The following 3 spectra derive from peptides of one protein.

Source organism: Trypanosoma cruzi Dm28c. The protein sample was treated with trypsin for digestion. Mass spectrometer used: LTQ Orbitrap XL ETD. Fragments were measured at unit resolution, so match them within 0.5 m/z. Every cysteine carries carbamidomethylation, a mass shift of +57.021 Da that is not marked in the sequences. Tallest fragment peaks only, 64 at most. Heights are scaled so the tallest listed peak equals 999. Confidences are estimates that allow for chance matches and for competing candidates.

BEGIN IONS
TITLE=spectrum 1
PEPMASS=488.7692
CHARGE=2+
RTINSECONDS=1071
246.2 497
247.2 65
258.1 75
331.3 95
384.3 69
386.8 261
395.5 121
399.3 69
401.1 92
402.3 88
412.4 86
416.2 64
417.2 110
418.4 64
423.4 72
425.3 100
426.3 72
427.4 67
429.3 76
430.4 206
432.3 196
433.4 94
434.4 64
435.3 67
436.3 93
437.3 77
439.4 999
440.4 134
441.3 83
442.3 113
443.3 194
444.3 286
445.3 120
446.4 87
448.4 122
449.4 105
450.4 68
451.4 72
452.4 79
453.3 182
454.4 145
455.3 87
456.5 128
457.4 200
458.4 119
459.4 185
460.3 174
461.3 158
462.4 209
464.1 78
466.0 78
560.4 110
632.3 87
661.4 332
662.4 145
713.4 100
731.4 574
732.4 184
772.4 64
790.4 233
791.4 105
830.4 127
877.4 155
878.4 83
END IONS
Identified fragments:
y2+: 246.2
y6++: 331.3
b4-H2O+: 399.3
b4+: 417.2
y4+: 432.3
y8++: 439.4
y5+: 560.4
y6+: 661.4
y6+ isotope: 662.4
b7-H2O+: 713.4
b7+: 731.4
b7+ isotope: 732.4
y7-H2O+: 772.4
y7+: 790.4
y7+ isotope: 791.4
b8+: 830.4
y8+: 877.4
y8+ isotope: 878.4
Assignment: VSETKGEVK
Confidence in the match: very strong
Alternatives: none close

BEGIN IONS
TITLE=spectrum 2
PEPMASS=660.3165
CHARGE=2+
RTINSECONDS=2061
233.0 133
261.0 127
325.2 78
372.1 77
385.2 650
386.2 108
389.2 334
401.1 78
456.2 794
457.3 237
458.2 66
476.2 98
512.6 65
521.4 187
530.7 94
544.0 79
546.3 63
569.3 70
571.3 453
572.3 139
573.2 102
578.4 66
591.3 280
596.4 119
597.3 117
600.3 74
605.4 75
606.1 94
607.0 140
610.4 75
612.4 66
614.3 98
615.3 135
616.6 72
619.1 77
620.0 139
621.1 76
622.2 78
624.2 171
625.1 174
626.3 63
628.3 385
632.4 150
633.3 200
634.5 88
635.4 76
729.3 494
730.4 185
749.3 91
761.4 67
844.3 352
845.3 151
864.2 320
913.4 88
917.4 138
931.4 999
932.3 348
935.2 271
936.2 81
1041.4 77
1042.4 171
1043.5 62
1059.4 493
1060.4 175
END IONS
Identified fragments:
a2+: 233.0
b2+: 261.0
b3-NH3+: 372.1
y3+: 385.2
y3+ isotope: 386.2
b3+: 389.2
y4+: 456.2
y4+ isotope: 457.3
b4+: 476.2
y5+: 571.3
y5+ isotope: 572.3
y6-H2O+: 624.2
y7+: 729.3
y7+ isotope: 730.4
b7+: 749.3
y8+: 844.3
y8+ isotope: 845.3
b8+: 864.2
y9+: 931.4
y9+ isotope: 932.3
b9+: 935.2
b9+ isotope: 936.2
y10-H2O+: 1041.4
y10-NH3+: 1042.4
y10-NH3+ isotope: 1043.5
y10+: 1059.4
y10+ isotope: 1060.4
Assignment: M[+15.9949]LQSDSADAPLR
Confidence in the match: very strong
Alternatives: none close

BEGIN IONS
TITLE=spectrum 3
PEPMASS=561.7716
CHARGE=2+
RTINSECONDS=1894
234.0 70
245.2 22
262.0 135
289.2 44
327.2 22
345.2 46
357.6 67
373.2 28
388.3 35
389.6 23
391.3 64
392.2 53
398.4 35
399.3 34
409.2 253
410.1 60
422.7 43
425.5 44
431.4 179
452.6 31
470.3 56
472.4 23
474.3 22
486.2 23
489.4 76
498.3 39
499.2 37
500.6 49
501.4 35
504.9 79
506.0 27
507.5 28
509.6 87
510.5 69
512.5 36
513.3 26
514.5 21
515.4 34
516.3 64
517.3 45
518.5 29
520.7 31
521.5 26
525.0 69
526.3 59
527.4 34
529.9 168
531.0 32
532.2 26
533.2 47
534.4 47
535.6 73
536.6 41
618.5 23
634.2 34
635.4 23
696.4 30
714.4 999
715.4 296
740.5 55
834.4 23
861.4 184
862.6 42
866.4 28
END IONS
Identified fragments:
b2+: 262.0
y2+: 289.2
y3+: 388.3
b3+: 409.2
b3+ isotope: 410.1
y7++: 431.4
y6-H2O+: 696.4
y6+: 714.4
y6+ isotope: 715.4
b7+: 834.4
y7+: 861.4
y7+ isotope: 862.6
Assignment: NFM[+15.9949]PQTVNR
Confidence in the match: very strong
Alternatives: none close

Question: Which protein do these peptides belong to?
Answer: Uncharacterized protein (TCDM_00495, V5BBT3).

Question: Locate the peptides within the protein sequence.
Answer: VSETKGEVK (7-15), NFMPQTVNR (298-306), MLQSDSADAPLR (307-318).

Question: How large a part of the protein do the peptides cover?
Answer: 9%, that is 30 of 337 residues.